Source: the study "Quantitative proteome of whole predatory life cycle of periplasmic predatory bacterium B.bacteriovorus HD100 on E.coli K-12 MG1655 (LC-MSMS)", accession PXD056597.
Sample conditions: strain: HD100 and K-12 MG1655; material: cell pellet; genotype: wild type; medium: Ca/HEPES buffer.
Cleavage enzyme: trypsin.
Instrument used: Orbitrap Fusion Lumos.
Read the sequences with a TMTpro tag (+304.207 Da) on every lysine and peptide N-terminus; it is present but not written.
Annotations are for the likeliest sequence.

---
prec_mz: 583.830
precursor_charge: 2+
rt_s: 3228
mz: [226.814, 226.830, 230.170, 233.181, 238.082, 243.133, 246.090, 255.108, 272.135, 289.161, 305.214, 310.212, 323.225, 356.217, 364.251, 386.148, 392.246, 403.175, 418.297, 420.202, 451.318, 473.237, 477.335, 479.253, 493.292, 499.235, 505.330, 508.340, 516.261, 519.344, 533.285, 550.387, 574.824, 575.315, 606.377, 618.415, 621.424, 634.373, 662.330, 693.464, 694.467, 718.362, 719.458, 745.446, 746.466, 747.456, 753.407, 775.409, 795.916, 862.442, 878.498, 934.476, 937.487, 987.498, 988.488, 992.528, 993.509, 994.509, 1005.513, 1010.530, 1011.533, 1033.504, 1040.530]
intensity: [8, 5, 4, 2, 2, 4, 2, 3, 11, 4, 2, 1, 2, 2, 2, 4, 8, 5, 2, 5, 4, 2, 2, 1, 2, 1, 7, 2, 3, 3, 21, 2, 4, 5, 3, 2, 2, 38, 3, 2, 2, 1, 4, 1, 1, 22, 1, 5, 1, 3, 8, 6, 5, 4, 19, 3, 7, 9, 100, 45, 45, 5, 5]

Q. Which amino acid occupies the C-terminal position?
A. Arginine, R.

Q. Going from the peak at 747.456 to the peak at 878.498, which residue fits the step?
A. Gap of 131.042 observed, consistent with residue mass 131.040 for methionine (M).

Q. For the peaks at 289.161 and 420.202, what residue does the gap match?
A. Subtraction gives 131.041, which matches the residue mass of methionine (M) (131.040).

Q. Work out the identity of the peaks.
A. 272.135 [y2-NH3], 289.161 [y2], 305.214 [cleaved tag], 356.217 [int(IEI)], 364.251 [a1], 392.246 [b1], 403.175 [y3-NH3], 420.202 [y3], 477.335 [a2], 505.330 [b2], 516.261 [y4-NH3], 533.285 [y4], 574.824 [p-H2O²⁺], 575.315 [p-NH3²⁺], 606.377 [a3], 634.373 [b3], 662.330 [y5], 719.458 [a4], 747.456 [b4], 775.409 [y6], 878.498 [b5]

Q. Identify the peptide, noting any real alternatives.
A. {"SIEIMNR": 0.99}